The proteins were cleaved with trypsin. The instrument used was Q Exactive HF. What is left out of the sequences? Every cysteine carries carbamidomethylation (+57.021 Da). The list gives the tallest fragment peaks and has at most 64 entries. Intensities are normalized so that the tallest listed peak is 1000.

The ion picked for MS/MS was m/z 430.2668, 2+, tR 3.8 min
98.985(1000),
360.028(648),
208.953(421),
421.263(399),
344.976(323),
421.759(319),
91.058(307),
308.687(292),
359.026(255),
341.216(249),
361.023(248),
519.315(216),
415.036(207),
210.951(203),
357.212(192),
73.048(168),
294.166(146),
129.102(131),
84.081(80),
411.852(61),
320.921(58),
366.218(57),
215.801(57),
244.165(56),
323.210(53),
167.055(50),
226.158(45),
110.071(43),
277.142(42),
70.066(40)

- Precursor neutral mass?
  M = (m/z − 1.00728) × 2 = 858.519 Da.

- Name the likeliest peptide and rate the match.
  HRPKPPK
Confidence in the match: 95%
Alternatives: none in contention

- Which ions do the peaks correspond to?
  Imm-P (70.066) | Imm-K-NH3 (84.081) | Imm-H (110.071) | y(1)-H2O (129.102) | y(2) (244.165) | b(2)-NH3 (277.142) | b(2) (294.166) | b(5)(2+) (308.687) | y(3) (341.216) | b(6)(2+) (357.212) | p-H2O(2+) (421.263) | b(4) (519.315)

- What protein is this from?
  PPM-type phosphatase domain-containing protein (A0A7M7G8C3), residues 473 to 479.

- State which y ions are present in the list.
  y2 and y3.

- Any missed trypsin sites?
  None present.